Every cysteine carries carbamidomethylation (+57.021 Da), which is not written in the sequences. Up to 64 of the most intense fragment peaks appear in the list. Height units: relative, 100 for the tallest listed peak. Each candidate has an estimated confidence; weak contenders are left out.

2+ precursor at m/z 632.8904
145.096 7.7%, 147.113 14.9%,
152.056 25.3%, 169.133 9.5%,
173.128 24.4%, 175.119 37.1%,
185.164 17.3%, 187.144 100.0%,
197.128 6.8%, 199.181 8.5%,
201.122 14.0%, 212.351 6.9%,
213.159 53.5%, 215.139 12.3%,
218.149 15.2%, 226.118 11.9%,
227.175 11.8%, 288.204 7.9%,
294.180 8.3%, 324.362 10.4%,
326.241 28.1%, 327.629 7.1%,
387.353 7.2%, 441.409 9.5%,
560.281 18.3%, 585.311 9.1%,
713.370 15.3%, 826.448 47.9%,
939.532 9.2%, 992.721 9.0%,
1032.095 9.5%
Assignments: y1 +R at 175.119; y5 at 585.311; y6 +Q at 713.370; y7 +L at 826.448; y8 +I at 939.532; b2 +IV at 213.159; b3 +I at 326.241; a2 at 185.164
Interpretation: IVIILQNPAQR (secure, 99%)
Elemental formula: C57H101N17O15; Precursor mass error: -0.0 ppm; Share of listed intensity explained: 38%; Cleavages seen: 6 of 10; Taxon: Caenorhabditis elegans; Neutral mass: 1263.766 Da; Stretches of unproven order: I1-V2, N7-Q10

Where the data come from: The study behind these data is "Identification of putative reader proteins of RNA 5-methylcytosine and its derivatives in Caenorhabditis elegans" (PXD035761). The material is from Caenorhabditis elegans. Conditions of this sample: material: whole worm lysate, RNA bait pulldown; time: gravid adult; medium: NGM plates with E. coli HB101. The protease used was trypsin. Spectrometer: Q Exactive. Charge deconvolution was applied to those fragments whose charge was readable.